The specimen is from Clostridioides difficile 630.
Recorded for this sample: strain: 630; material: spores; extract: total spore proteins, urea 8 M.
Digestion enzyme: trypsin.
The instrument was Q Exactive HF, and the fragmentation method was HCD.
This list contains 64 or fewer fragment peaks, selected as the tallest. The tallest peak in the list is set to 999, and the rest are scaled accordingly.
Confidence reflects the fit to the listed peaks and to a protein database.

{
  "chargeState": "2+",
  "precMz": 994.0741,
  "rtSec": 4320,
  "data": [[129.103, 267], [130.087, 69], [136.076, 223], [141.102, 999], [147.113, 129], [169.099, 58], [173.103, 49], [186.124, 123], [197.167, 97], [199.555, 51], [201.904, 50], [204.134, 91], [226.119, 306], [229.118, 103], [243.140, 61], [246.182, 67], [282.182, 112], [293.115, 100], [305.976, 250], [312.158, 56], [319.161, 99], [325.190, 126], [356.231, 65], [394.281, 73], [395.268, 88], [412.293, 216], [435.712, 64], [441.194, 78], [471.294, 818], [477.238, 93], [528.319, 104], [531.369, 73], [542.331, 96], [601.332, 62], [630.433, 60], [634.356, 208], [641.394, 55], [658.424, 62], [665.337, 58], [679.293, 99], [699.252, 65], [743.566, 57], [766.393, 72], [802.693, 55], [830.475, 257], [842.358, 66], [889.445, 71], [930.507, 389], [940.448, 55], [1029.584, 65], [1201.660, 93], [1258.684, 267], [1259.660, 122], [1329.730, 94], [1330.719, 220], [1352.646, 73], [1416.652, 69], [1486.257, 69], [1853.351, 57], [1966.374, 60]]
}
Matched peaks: 147.113 y1 | 246.182 y2 | 471.294 y4 | 634.356 y5 | 830.475 y7 | 1201.660 y12 | 601.332 y12^2 | 1258.684 y13 | 1329.730 y14 | 186.124 b1 | 412.293 b3 | 658.424 b5 | 129.103 y1-18 | 130.087 y1-17 | 356.231 y3-18 | 282.182 b2-17 | 394.281 b3-18 | 395.268 b3-17 | 542.331 b4-17 | 630.433 a5 | 325.190 internal PQV | 136.076 immonium Y
Call: [Carbamidomethyl]-KILFVAGGVGSAPVYPQVK
Assignment confidence: uncertain
Not ruled out: K[Carbamidomethyl]ILFVAGGVGSAPVYPQVK, outside chance
Same sequence; the site is what is uncertain.
Protein's organism: Clostridioides difficile; Measured neutral mass: 1986.134 Da